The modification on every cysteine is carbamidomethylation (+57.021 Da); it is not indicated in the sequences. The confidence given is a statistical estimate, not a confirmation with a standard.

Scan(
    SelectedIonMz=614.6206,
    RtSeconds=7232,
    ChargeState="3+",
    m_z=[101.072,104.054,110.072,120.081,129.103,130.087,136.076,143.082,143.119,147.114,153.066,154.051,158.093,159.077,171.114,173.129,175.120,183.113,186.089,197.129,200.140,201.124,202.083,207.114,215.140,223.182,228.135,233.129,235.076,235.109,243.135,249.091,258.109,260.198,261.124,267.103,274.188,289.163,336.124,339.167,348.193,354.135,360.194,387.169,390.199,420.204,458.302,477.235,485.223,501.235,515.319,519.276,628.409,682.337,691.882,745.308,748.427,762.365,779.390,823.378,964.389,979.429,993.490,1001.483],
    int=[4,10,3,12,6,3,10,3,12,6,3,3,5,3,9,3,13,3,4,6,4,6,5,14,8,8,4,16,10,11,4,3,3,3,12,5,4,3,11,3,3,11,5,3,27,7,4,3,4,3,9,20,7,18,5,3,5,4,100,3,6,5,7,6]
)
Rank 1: VAGGMESMSNVPYVMNR
Probability: 0.99
Modifications: none
Calculated mass: 1840.8270 Da
Precursor mass error: +7.0 ppm
Share of listed intensity explained: 57%
Bonds covered: 9 of 16
Protein: Acetyl-CoA acetyltransferase, mitochondrial (ACAT1, P24752)
Observed mass: 1840.840 Da
Peak assignments: 104.054 is immonium M, 136.076 is immonium Y, 143.119 is a2, 158.093 is y1-NH3, 171.114 is b2, 175.120 is y1, 186.089 is internal AGG, 197.129 is internal VP, 200.140 is a3, 202.083 is internal SN, 228.135 is b3, 233.129 is internal PY-CO, 261.124 is internal PY, 289.163 is y2, 360.194 is internal VPY, 390.199 is y6++, 420.204 is y3, 519.276 is y4, 682.337 is y5, 745.308 is b8-H2O, 762.365 is y6-NH3, 779.390 is y6, 964.389 is b10

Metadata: Organism: Homo sapiens. Recorded for this sample: method: Q Exactive, LC-MS/MS. Peptide fragmentation: HCD.